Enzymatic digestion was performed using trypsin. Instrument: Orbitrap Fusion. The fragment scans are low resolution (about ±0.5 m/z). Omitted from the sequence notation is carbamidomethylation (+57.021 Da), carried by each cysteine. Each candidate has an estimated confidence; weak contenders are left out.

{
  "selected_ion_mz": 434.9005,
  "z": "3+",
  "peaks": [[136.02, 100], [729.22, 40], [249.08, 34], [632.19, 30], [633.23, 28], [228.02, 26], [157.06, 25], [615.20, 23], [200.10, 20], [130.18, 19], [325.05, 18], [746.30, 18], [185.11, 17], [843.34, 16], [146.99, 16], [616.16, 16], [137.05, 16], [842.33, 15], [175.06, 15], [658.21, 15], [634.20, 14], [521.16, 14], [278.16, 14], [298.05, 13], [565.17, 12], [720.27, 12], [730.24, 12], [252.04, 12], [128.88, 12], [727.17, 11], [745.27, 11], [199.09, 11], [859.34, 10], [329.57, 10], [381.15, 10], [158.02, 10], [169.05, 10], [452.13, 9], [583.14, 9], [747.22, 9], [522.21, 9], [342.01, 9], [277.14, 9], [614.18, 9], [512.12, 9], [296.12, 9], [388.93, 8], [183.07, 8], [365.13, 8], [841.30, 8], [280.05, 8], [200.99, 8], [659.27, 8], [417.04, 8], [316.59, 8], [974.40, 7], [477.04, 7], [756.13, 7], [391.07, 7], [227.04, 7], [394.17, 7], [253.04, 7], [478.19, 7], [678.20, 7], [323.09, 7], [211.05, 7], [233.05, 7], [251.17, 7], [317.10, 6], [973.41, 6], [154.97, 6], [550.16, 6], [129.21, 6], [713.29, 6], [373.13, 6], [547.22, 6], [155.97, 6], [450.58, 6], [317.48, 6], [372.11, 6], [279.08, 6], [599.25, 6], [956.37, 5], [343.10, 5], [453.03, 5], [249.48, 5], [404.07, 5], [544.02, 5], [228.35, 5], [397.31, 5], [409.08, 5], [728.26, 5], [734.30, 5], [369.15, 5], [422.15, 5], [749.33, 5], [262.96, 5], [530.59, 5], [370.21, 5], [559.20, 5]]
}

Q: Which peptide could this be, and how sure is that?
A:
- YLALIAHNEMK [confident]

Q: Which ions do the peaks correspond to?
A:
mz,ion
136.02,Imm-Y
146.99,y1
249.08,a2
277.14,b2
278.16,y2
323.09,b6²⁺
329.57,y5²⁺
365.13,y6²⁺
521.16,y4
658.21,y5
659.27,y5 13C
729.22,y6
730.24,y6 13C
842.33,y7

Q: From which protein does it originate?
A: Methylglyoxal synthase (mgsA, Q10YJ6), residues 154 to 164.